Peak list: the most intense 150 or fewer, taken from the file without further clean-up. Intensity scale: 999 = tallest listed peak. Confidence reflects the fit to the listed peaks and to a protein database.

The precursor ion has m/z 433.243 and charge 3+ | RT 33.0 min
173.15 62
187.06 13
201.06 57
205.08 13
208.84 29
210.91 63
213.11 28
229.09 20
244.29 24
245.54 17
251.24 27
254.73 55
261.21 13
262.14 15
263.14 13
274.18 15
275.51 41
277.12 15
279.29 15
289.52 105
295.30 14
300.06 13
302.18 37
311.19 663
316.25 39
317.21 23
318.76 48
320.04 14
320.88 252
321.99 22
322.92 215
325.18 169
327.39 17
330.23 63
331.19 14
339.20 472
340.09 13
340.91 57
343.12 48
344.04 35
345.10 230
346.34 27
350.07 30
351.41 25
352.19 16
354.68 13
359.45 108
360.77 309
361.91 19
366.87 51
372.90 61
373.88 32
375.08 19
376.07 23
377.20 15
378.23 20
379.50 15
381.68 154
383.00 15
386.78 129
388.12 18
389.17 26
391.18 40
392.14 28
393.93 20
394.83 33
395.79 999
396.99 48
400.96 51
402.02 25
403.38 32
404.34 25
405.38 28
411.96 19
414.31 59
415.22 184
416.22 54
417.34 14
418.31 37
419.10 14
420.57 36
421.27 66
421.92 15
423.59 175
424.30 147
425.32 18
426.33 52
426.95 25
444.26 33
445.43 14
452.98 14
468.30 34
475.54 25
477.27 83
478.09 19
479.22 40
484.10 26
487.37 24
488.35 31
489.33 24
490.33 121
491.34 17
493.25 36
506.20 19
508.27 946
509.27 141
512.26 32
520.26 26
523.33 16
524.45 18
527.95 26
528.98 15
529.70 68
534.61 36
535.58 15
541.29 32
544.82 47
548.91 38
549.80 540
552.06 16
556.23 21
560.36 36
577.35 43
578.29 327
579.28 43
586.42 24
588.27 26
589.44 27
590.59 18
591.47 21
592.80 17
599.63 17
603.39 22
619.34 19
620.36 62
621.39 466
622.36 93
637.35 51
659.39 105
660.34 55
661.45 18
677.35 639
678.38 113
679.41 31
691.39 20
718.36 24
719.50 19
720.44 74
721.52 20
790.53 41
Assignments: 251.24 is b2, 289.52 is b5(2+), 311.19 is y5(2+), 339.20 is b6(2+), 345.10 is y3, 360.77 is y6(2+), 386.78 is b7-H2O(2+), 395.79 is b7(2+) or y10(3+), 477.27 is b8(2+), 490.33 is y4-H2O, 491.34 is y4-H2O 13C, 508.27 is y4, 509.27 is y4 13C, 578.29 is b5, 579.28 is b5 13C, 621.39 is y5, 622.36 is y5 13C, 659.39 is b6-H2O, 660.34 is b6-H2O 13C, 677.35 is b6, 678.38 is b6 13C, 720.44 is y6, 721.52 is y6 13C, 790.53 is b7
Sequence: LHTPEVIYTPK (0.99)
Modified residues: none | Formula: C61H96N14O17 | Bonds covered: 5 of 10 | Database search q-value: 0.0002 | Residues whose order the peaks leave open: L1-H2, T3-E5, T9-K11

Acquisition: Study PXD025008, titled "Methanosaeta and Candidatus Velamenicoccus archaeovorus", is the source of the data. The sample: run type: fraction series; organism: Methanosaeta and Candidatus Velamenicoccus archaeovorus (enrichment culture); material: cells; medium: methanogenic medium with limonene as carbon source; extract: 10 000 S pellet (10kS cells); fraction: gel slice 01. Protease: trypsin. Note that the data were acquired on LTQ Orbitrap Velos with CID fragmentation. Fragment tolerance: 0.5 m/z.